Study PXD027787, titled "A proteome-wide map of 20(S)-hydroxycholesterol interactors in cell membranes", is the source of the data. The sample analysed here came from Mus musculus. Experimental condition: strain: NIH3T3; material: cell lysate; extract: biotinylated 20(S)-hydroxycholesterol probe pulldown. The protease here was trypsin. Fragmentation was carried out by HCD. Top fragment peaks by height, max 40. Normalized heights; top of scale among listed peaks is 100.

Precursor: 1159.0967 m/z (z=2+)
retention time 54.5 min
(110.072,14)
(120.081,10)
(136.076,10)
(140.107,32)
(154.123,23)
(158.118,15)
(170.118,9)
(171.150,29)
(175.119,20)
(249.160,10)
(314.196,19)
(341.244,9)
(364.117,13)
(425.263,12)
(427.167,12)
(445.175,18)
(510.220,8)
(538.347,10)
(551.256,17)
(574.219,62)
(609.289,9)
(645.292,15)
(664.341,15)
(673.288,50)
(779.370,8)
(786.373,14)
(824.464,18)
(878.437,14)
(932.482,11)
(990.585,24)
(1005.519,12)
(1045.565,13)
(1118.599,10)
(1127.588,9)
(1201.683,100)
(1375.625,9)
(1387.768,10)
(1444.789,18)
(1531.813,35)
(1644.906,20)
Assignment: (pyro)-QVSM(ox)EVISGWPNPQNLLHIR
Probability correct: 0.99
Not ruled out: -
Modifications: cyclisation to pyroglutamate on the N-terminus and oxidation on M4
Monoisotopic mass: 2316.1685 Da
Intensity explained: 65%
Backbone bonds with an ion: 11 of 19
Source protein: Glycosylated lysosomal membrane protein (Glmp, Q9JHJ3)
Protein's organism: Mus musculus
Measured neutral mass: 2316.179 Da
Stretches of unproven order: Q1-M4, P11-N12, P13-L16, H18-I19
Peak labels:
1201.68  y10
574.22  b5
673.29  b6
1531.81  y13
990.59  y8
175.12  y1
1644.91  y14
445.18  b4
1444.79  y12
551.26  internal-PNPQN
645.29  a6
664.34  internal-PNPQNL
786.37  b7
110.07  immonium H
364.12  internal-SM(ox)E
427.17  b4-H2O
425.26  y3
1387.77  y11
538.35  y4
609.29  b6-CH4SO
510.22  b5-CH4SO